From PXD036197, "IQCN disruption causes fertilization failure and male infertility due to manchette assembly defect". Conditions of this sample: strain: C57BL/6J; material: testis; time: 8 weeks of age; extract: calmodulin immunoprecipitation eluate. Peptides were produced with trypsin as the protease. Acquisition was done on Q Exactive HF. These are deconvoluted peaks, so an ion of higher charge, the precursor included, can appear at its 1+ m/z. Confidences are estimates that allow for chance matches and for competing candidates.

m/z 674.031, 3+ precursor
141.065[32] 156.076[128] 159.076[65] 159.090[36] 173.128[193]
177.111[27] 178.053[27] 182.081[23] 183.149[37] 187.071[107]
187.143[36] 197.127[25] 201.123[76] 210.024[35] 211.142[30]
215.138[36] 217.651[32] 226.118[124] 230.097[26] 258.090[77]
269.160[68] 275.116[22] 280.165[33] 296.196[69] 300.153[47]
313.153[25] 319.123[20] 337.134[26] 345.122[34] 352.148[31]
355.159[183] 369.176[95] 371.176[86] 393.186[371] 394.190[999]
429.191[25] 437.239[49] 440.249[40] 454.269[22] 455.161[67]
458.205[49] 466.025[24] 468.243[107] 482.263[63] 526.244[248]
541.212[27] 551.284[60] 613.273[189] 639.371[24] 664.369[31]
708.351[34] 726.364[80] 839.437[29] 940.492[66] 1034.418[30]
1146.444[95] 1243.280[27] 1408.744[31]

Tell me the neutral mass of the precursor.
The value is 2019.071 Da, the product of (m/z − 1.00728) and 3.

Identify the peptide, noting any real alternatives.
GELSIIPQEITLLSPC[Carbamidomethyl]LH [0.99]

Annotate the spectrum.
156.08 (y1), 159.08 (a2), 187.07 (b2), 269.16 (y2), 300.15 (b3), 345.12 (internal-SPC[Carbamidomethyl]), 355.16 (internal-PQE), 369.18 (b4-H2O), 371.18 (internal-PC[Carbamidomethyl]L), 429.19 (y3), 458.21 (internal-LSPC[Carbamidomethyl]), 468.24 (internal-IPQE), 482.26 (b5-H2O), 526.24 (y4), 613.27 (y5), 708.35 (y6-H2O), 726.36 (y6), 839.44 (y7), 940.49 (y8)

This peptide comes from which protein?
Lysine--tRNA ligase (Kars1, Q99MN1), residues 192 to 209.

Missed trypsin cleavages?
The peptide contains none.